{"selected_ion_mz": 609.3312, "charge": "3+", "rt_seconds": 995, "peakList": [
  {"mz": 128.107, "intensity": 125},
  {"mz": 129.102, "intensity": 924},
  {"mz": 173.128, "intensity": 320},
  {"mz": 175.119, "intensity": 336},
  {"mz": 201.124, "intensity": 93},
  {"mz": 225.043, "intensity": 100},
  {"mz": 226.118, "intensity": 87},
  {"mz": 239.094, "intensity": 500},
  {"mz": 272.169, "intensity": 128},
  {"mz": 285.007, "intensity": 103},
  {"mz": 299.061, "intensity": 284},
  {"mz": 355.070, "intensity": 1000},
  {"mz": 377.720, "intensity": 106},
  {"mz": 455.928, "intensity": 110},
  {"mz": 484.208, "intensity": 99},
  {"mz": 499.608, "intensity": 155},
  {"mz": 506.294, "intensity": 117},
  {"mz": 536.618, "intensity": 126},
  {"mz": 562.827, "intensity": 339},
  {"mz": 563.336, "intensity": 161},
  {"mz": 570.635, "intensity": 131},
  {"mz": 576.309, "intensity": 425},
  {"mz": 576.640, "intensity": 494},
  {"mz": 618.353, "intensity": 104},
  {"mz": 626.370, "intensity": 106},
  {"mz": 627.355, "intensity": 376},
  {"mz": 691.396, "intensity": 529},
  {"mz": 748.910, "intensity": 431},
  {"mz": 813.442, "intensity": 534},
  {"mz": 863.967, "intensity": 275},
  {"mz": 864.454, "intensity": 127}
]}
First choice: VTEDKELKEQPTRPR
Match probability: 99%
Modifications: none
Molecular formula: C77H132N24O27
Monoisotopic mass: 1824.9694 Da
Precursor error: +1.3 ppm
Intensity explained: 57%
Bonds covered: 11 of 14
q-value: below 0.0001
Order not shown by the fragments: K8-E9, P11-R13
Annotated peaks:
mz,ion
175.119,y1+
272.169,y2+
626.370,y5+
377.720,y6++
506.294,y8++
562.827,y9++
627.355,y10++
691.396,y11++
748.910,y12++
499.608,y12+++
813.442,y13++
863.967,y14++
576.309,y14+++
201.124,b2+
618.353,y10-H2O++
173.128,a2+
226.118,int QP
576.640,y14+++ 13C

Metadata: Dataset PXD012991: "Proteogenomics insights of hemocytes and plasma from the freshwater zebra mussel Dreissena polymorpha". Species of origin: Dreissena polymorpha. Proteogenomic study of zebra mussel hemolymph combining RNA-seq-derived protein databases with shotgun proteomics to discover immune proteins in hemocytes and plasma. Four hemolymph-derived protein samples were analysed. The proteins had been digested by trypsin. The instrument in this experiment was Q Exactive.